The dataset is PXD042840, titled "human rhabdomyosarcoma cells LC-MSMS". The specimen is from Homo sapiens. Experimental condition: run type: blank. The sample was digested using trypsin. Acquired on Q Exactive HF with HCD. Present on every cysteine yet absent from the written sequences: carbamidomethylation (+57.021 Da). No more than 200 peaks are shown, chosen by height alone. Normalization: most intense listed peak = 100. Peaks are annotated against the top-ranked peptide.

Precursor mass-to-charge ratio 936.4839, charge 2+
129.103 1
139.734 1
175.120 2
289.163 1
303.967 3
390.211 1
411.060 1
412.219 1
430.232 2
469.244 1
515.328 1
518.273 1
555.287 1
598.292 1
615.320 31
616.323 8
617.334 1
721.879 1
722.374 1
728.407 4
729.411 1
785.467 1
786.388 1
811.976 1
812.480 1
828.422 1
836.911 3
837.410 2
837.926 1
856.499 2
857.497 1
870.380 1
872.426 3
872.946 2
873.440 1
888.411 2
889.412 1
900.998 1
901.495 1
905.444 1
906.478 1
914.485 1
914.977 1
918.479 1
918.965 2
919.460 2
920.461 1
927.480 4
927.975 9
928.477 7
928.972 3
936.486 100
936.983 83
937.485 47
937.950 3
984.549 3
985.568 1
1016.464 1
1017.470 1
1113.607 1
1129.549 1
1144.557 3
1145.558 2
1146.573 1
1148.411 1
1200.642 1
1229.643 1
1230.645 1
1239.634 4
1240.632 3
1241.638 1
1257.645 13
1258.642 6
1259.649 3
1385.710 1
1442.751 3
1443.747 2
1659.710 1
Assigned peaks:
y1 +R 175.12
y2 +N 289.16
y3 +T 390.21
y5 +GA 518.27
y7 +IP 728.41
y8 +K 856.50
y9 +Q 984.55
y10 +E 1113.61
y11 +S 1200.64
y13 +QG 1385.71
y14 +G 1442.75
y14++ 721.88
y15++ +E 786.39
y16++ +T 836.91
y17++ +A 872.43
b4 430.23
b6 +GQ 615.32
b9 +GSE 888.41
b10 +Q 1016.46
b11 +K 1144.56
b12 +I 1257.65
b4-H2O 412.22
b5-H2O 469.24
b6-NH3 598.29
b9-H2O 870.38
b12-H2O 1239.63
precursor-H2O++ 927.48
precursor-NH3++ 927.98
precursor++ 936.49
b6 isotope 616.32
y14++ isotope 722.37
y7 isotope 729.41
y16++ isotope 837.41
y8 isotope 857.50
b9 isotope 889.41
precursor-NH3++ isotope 928.48
precursor-NH3++ 2nd isotope 928.97
precursor++ isotope 936.98
precursor++ 2nd isotope 937.49
b10 isotope 1017.47
b11 isotope 1145.56
b12-H2O isotope 1240.63
b12-H2O 2nd isotope 1241.64
b12 isotope 1258.64
b12 2nd isotope 1259.65
y14 isotope 1443.75
Sequence: KATEGQGSEQKIPGATNR - 99%
Chemical formula: C76H130N26O29; Precursor error: +1.9 ppm; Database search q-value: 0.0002; Protein's organism: Bos taurus; Residues whose order the peaks leave open: G14-A15